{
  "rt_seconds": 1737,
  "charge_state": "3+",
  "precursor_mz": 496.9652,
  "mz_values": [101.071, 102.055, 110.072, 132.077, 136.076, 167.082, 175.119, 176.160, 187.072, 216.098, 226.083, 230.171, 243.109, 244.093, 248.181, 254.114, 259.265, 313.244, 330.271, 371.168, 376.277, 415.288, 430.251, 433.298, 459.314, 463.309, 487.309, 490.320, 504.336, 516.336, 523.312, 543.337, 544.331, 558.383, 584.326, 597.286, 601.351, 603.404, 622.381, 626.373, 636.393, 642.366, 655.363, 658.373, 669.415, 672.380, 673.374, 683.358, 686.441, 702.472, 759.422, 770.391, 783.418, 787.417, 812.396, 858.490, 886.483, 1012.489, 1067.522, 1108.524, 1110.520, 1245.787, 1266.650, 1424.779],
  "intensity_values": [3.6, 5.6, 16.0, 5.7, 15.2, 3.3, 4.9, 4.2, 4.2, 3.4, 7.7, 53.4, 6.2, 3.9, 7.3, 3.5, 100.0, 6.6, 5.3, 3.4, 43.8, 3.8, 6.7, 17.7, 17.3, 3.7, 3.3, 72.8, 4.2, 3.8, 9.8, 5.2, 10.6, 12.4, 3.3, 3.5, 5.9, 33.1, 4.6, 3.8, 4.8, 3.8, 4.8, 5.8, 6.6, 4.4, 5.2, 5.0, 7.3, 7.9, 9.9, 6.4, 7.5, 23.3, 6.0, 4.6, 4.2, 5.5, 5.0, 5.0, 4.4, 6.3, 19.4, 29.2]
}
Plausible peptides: {"NEK(tmt)GEVIGGK(tmt)": 0.99}
Modified residues: a TMT 6/10/11-plex tag on K3 and a TMT 6/10/11-plex tag on K10
Molecular formula: C59[13C]8H115N15[15N]2O20
Monoisotopic mass: 1487.8713 Da
Mass error: +1.6 ppm
Intensity explained: 47%
Bond coverage: 8 of 9
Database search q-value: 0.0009
Source protein: Methionine--tRNA ligase (metG, P37465)
Position in protein: 148-157
Measured neutral mass: 1487.874 Da
Order taken from the database: N1-E2
Annotated peaks:
376.277	y1
433.298	y2
490.320	y3
603.404	y4
702.472	y5
1245.787	y8
244.093	b2
601.351	b3
658.373	b4
787.417	b5
886.483	b6
415.288	y2-18
226.083	b2-18
584.326	b3-17
770.391	b5-17
216.098	a2
759.422	a5
858.490	a6
544.331	internal-EK(tmt)G
673.374	internal-EK(tmt)GE
102.055	E immonium
230.171	tag ion

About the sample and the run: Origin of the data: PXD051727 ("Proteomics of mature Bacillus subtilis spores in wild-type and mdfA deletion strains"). Species: Bacillus subtilis PY79. Cleaved with trypsin. The mass spectrometer used for acquisition was Orbitrap Fusion.